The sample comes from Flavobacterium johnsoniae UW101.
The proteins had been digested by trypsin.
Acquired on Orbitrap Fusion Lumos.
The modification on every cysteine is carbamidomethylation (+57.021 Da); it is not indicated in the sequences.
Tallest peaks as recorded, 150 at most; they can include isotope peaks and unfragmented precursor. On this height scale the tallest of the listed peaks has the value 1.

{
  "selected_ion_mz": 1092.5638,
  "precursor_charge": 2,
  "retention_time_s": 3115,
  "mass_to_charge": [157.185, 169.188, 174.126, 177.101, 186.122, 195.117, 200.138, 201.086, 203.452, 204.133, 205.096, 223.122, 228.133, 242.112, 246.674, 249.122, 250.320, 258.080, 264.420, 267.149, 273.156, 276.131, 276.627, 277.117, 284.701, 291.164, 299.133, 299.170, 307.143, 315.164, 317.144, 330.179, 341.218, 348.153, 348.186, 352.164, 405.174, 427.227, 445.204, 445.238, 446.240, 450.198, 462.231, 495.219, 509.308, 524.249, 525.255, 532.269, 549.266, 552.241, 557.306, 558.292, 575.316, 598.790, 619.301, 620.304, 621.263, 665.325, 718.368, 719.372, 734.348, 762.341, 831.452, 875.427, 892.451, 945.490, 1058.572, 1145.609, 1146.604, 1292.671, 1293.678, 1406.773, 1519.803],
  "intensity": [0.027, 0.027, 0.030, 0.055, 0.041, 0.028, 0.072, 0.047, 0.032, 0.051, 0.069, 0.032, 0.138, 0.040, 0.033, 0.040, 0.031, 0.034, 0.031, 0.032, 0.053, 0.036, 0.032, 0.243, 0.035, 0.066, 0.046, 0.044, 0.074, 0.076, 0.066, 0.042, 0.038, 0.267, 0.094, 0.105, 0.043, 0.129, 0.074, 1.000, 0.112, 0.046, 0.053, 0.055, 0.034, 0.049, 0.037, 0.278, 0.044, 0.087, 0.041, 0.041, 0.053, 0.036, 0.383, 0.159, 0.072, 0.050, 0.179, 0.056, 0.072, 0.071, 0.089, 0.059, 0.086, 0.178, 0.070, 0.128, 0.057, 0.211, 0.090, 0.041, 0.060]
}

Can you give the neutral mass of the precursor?
Subtract 1.00728 from the m/z and multiply the result by 2: 2183.113 Da.

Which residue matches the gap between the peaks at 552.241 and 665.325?
The separation is 113.084, consistent with leucine or isoleucine (L/I) at residue mass 113.084.

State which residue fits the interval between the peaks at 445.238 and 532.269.
Observed difference: 87.031. Matching residue: serine (S). Residue mass: 87.032.

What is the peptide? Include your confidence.
GFFEALNIFSINLVSSPGSGK (almost certain, 99%)

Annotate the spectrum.
y5: 445.238
y7: 619.301
y6: 532.269
FEA internal: 348.153
FE internal: 277.117
y13: 1292.671
y8: 718.368
y10: 945.490
y7 M+1: 620.304
LN internal: 228.133
y5-18: 427.227
y12: 1145.609
y5 M+1: 446.240
b3: 352.164
y4: 348.186
y13 M+1: 1293.678
y9: 831.452
b5: 552.241
b8: 892.451
SIN internal: 315.164
LN-28 internal: 200.138
b7-17: 762.341
y11: 1058.572
b2: 205.096
y3: 291.164
y15: 1519.803
b8-17: 875.427
y12 M+1: 1146.604
y8 M+1: 719.372
a2: 177.101
FFEA internal: 495.219
y3-18: 273.156
NIFS internal: 462.231
y2: 204.133
b6: 665.325
a5: 524.249
EA internal: 201.086
PGSG internal: 299.133
ALN internal: 299.170
y4-18: 330.179
y2-18: 186.122
SPG internal: 242.112
FE-28 internal: 249.122
LNI internal: 341.218

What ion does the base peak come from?
m/z 445.238, ion y5, the last 5 residues (PGSGK), charge 1+.

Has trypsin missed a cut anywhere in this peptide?
None.

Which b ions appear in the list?
b2, b3, b5, b6 and b8.